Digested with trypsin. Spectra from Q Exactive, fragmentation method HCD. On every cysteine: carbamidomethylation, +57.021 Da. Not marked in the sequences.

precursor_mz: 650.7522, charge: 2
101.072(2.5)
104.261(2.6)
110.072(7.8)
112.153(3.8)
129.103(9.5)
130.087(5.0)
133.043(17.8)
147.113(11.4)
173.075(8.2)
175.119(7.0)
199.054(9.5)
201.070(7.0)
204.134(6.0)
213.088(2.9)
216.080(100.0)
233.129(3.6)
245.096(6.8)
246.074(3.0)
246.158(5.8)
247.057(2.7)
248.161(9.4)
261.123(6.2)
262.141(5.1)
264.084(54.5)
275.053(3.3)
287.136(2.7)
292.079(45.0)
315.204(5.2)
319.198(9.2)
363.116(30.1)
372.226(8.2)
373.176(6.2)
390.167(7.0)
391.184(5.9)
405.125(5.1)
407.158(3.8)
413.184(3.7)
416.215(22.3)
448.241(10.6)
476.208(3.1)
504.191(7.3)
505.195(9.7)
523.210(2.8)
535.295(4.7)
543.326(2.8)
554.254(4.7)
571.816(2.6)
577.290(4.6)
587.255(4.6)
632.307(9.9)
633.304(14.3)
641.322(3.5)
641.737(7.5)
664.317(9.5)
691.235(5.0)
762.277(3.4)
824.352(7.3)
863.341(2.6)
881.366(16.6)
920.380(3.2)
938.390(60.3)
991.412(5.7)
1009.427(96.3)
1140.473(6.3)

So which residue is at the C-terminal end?
Lysine (K)

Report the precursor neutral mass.
1299.490 Da, i.e. (m/z − 1.00728) × 2.

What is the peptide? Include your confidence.
CMAGGCSEEATK
Estimated probability: 99%
Could also be: nothing close

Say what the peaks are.
y1-H2O 129.103
y1-NH3 130.087
a1 133.043
y1 147.113
y2 248.161
a2 264.084
b2 292.079
y3 319.198
b3 363.116
y4 448.241
y5 577.290
y6 664.317
y7 824.352
y8 881.366
y9-H2O 920.380
y9 938.390
y10-H2O 991.412
y10 1009.427
y11 1140.473

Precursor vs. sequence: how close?
Calculated m/z: 650.7520; error: +0.4 ppm.

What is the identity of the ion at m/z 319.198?
That peak, m/z 319.198, is y3: the last 3 residues (ATK), charge 1+.